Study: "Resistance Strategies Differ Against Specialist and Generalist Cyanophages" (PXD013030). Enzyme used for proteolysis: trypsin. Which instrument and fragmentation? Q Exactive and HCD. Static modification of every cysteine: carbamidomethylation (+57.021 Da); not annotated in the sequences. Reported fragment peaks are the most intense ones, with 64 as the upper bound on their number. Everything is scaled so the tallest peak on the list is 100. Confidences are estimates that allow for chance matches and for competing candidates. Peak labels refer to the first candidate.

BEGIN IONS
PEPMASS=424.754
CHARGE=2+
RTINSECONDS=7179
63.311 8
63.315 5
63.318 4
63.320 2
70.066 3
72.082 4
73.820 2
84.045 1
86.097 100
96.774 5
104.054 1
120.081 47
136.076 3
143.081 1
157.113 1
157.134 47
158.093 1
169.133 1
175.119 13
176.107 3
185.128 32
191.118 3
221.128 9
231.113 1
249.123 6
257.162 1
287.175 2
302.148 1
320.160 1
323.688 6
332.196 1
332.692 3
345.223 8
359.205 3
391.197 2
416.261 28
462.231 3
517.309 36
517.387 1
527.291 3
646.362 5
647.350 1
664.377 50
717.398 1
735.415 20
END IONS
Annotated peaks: y1 +R 175.12, y3 +AV 345.22, y4 +A 416.26, y5 +T 517.31, y6 +F 664.38, y6 2+ 332.69, y7 +A 735.42, b2 +LA 185.13, b3 +F 332.20, y1-NH3 158.09, y2-NH3 257.16, y6-H2O 646.36, y6-NH3 647.35, y6-H2O 2+ 323.69, y7-H2O 717.40, y7-H2O 2+ 359.21, a2 157.13, int. AA 143.08, int. FT-CO 221.13, int. FT-H2O 231.11, int. FT 249.12, int. AFT-H2O 302.15, int. AFT 320.16, int. AFTA 391.20, V immonium 72.08, L/I immonium 86.10, F immonium 120.08
First choice: LAFTAAVR (very strong)
Molecular formula: C39H65N11O10; Theoretical neutral mass: 847.4916 Da; Explained intensity: 89%; Backbone bonds with an ion: 6 of 7; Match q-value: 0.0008; Measured neutral mass: 847.493 Da